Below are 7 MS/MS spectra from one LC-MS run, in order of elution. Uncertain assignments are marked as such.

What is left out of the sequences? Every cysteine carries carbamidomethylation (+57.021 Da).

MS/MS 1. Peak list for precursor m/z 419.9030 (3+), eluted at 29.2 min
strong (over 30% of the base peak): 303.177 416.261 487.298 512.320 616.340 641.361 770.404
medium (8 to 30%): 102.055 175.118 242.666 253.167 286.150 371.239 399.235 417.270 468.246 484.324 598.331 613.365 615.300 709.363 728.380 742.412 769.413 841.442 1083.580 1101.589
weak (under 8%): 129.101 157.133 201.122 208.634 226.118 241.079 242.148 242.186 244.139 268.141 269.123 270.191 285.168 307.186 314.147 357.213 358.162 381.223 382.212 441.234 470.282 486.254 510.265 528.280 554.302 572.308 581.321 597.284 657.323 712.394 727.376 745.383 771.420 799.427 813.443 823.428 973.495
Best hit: ERLESLNIQR
Conf.: firm, 98%
Precursor error: +2.8 ppm; Precursor neutral mass: 1256.687 Da
Peak assignments: a1 at 102.055, y1 at 175.118, y3²⁺ at 208.634, b2-H2O at 268.141, b2-NH3 at 269.123, y2-H2O at 285.168, b2 at 286.150, y2 at 303.177, a3 at 371.239, b3-H2O at 381.223, b3-NH3 at 382.212, b3 at 399.235, y3 at 416.261, b4-H2O at 510.265, b4 at 528.280, y7-H2O at 841.442, b9 at 1083.580
Probable second peptide in the scan: IRELEEALQR, charge 3, m/z 419.57; its peaks: b2 at 270.191, y4 at 487.298, b4 at 512.320, y5 at 616.340, b5 at 641.361, y6 at 745.383, b6 at 770.404

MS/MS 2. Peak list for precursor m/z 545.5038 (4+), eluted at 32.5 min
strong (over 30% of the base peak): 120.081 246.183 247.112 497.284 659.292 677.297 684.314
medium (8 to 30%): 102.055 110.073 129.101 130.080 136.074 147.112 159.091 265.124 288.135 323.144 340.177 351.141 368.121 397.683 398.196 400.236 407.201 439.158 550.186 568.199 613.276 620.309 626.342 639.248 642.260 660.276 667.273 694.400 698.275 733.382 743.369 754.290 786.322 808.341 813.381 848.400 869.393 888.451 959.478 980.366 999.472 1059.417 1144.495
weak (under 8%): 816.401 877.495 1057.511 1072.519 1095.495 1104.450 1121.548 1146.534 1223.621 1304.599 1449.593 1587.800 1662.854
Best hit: EYNRNPTGTFWEAHDDVK
Conf.: good, 90%
Precursor error: +4.3 ppm; Precursor neutral mass: 2177.986 Da
Peak assignments: a1 at 102.055, Imm-H at 110.073, Imm-F at 120.081, Imm-Y at 136.074, y1 at 147.112, Imm-W at 159.091, y2 at 246.183, a2 at 265.124, internal HDD at 368.121, y7-H2O²⁺ at 398.196, y7²⁺ at 407.201, internal AHDD at 439.158, b5-H2O at 659.292, b5-NH3 at 660.276, b5 at 677.297, y7 at 813.381, y8 at 999.472, y9 at 1146.534, y11 at 1304.599

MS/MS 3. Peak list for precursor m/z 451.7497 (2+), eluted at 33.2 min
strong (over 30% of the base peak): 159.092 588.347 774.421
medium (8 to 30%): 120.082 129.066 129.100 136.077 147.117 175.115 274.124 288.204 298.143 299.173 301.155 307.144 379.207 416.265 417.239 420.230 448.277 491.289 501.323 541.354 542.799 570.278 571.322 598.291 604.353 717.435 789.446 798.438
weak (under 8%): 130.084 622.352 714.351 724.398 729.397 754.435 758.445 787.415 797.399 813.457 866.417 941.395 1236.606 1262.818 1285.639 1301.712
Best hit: GAWSNVLR
Conf.: tentative, 60%
Alternatives: other, tentative, 40%
Precursor neutral mass: 901.485 Da
Peak assignments: b2 at 129.066, Imm-W at 159.092, y2 at 288.204, y6-NH3²⁺ at 379.207, y4 at 501.323, y5-NH3 at 571.322, y5 at 588.347, y6 at 774.421

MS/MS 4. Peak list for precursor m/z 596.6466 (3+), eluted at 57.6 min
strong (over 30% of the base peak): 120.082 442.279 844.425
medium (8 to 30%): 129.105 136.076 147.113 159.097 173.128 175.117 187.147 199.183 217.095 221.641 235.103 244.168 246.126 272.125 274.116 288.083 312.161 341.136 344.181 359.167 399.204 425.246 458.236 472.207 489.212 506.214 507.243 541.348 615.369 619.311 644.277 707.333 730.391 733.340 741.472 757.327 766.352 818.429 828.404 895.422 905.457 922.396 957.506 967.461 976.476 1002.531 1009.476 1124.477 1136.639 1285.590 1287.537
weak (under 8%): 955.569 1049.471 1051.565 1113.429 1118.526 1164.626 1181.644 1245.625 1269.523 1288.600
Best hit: not identified
Precursor neutral mass: 1786.918 Da

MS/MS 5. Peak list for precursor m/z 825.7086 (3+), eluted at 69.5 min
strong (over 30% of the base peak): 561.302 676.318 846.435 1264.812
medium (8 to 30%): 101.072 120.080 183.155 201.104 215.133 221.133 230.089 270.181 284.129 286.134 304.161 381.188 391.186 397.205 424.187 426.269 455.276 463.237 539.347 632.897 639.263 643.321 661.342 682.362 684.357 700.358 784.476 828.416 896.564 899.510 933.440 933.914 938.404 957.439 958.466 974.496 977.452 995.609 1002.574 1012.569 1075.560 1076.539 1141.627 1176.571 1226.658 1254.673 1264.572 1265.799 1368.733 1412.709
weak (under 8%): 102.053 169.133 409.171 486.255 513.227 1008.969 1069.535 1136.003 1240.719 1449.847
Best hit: SKMQSNRQAGLTSHEEEEEER
Conf.: speculative, 35%
Alternatives: other, fair, 65%
Precursor neutral mass: 2474.104 Da
Peak assignments: Imm-Q at 101.072, y2 at 304.161, b12-NH3²⁺ at 643.321, b6 at 676.318, b15²⁺ at 828.416, b17²⁺ at 957.439

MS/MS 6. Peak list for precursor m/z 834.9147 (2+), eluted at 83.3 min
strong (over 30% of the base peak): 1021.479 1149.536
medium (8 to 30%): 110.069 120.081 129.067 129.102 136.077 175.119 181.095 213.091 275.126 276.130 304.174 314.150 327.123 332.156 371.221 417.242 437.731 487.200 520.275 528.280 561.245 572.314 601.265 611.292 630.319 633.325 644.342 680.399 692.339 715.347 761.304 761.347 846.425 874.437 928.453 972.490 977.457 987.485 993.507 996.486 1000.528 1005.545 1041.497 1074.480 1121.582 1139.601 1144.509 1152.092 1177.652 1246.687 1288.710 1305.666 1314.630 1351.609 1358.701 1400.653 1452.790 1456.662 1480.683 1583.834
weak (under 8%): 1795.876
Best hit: not identified
Precursor neutral mass: 1667.815 Da

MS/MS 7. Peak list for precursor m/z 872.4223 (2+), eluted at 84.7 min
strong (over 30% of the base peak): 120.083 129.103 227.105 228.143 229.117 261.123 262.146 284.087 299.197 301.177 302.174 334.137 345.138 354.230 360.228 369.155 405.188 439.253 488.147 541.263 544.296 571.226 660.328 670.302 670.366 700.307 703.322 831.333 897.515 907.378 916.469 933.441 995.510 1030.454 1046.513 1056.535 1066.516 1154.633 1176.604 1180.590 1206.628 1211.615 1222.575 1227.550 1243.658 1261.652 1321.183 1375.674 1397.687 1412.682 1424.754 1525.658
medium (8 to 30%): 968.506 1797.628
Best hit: not identified
Precursor neutral mass: 1742.830 Da

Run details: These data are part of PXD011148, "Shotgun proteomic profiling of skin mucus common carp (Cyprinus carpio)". The sample under study is from Cyprinus carpio. The sample: material: skin mucus; treatment: Ichthyophthirius multifiliis exposure by cohabitation; time: 9 days post-exposure; group: exposed 9 days. The proteins underwent trypsin digestion. Spectra were acquired on TripleTOF 5600.